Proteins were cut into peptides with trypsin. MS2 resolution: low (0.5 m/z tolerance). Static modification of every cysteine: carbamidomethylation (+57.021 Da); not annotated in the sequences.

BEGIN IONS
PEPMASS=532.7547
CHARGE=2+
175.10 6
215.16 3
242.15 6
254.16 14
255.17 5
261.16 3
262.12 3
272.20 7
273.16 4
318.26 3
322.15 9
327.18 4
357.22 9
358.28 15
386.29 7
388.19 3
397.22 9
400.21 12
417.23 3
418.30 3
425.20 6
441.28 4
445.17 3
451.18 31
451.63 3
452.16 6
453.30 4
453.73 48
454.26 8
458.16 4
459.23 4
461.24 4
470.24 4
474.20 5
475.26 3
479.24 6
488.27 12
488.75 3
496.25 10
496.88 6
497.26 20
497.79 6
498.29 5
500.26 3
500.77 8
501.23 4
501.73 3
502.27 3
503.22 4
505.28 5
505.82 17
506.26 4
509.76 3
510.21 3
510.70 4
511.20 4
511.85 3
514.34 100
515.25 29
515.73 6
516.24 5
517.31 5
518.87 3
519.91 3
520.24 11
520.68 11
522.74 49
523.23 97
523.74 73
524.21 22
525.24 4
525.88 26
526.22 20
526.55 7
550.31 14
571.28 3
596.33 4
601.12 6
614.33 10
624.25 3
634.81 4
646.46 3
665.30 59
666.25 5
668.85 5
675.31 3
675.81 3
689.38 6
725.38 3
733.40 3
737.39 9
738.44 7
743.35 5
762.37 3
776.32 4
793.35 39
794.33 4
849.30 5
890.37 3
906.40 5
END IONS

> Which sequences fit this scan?
ASLQDVEM(+15.99)R
Conf.: confident, 99%

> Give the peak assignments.
523.74 is parent-H2O^2, 665.30 is y5, 453.73 is y7^2, 793.35 is y6, 451.18 is y3, 515.25 is b5, 497.26 is b5-H2O or y8^2, 550.31 is y4, 254.16 is b3-H2O, 488.27 is y8-H2O^2, 400.21 is b4, 614.33 is b6, 397.22 is y6^2, 322.15 is y2, 272.20 is b3, 175.10 is y1, 743.35 is b7, 666.25 is y5+i, 906.40 is y7, 596.33 is b6-H2O, 776.32 is y6-NH3, 794.33 is y6+i, 890.37 is b8, 725.38 is b7-H2O

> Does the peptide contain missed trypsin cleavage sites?
Count: 0.

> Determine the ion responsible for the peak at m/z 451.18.
m/z: 451.18 | Ion: y3 | Description: the last 3 residues (EMR), charge 1+

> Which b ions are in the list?
b3, b4, b5, b6, b7 and b8.

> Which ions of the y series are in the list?
y1, y2, y3, y4, y5, y6 and y7.